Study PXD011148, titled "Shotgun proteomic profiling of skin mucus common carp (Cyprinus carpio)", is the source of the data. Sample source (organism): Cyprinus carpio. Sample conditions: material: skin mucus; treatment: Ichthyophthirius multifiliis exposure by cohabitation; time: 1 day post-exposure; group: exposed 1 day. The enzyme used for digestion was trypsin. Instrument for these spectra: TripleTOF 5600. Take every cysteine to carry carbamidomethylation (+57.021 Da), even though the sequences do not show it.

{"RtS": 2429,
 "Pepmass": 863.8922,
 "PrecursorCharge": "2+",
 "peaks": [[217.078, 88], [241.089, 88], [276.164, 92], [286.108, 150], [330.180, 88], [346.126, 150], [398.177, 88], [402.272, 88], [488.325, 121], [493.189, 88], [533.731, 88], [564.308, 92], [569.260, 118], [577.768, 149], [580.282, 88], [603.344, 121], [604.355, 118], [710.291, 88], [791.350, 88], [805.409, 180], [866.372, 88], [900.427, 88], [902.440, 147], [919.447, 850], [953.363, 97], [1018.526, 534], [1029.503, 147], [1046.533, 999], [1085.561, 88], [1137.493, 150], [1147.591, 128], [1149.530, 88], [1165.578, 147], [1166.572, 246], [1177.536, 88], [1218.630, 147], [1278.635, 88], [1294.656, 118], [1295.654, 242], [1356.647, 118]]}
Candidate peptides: {"SESEEFVNSDDIVTR": "99%"}
Modifications: none; Elemental formula: C71H111N19O31; Calculated mass: 1725.7693 Da; Error: +0.3 ppm; Explained intensity: 39%; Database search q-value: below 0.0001; Precursor neutral mass: 1725.770 Da; Order not fixed by the main ion series: S1-E2, S3-E5, S9-D10, I12-V13, T14-R15
Fragment matches:
y2	276.164
y4	488.325
y5	603.344
y7	805.409
y8	919.447
y9	1018.526
y10	1165.578
b2	217.078
y10-H2O	1147.591
b3-H2O	286.108
int. ESE	346.126
int. SEEF	493.189